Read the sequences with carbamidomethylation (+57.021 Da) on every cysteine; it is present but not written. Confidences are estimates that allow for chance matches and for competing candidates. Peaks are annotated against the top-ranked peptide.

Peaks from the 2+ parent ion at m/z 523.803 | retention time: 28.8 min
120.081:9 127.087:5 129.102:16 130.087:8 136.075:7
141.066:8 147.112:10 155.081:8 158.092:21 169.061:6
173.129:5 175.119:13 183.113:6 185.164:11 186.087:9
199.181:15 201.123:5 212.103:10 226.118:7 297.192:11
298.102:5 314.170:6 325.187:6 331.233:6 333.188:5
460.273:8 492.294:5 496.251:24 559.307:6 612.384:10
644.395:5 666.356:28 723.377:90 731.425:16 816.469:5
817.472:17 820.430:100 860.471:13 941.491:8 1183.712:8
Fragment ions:
y(1)	175.12
y(3)	333.19
y(4)	496.25
y(6)	666.36
y(7)	723.38
y(8)	820.43
y(1)-NH3	158.09
a(2)	199.18
int. PG-CO	127.09
int. PG	155.08
int. PGG	212.10
int. LPGG	325.19
Imm-Y	136.08
Leading candidate: LLPGGIYGTR
Certainty: secure
Modifications: none
Molecular formula: C48H79N13O13
Calculated monoisotopic mass: 1045.5920 Da
Intensity explained: 59%
Bond coverage: 6 of 9
Species: Apis mellifera
Measured neutral mass: 1045.591 Da
Residues whose order the peaks leave open: G5-I6, G8-T9

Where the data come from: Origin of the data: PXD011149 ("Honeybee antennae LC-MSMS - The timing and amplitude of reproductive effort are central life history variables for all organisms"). This sample is of Apis mellifera origin. Enzyme: trypsin. The mass spectrometer used for acquisition was Q Exactive.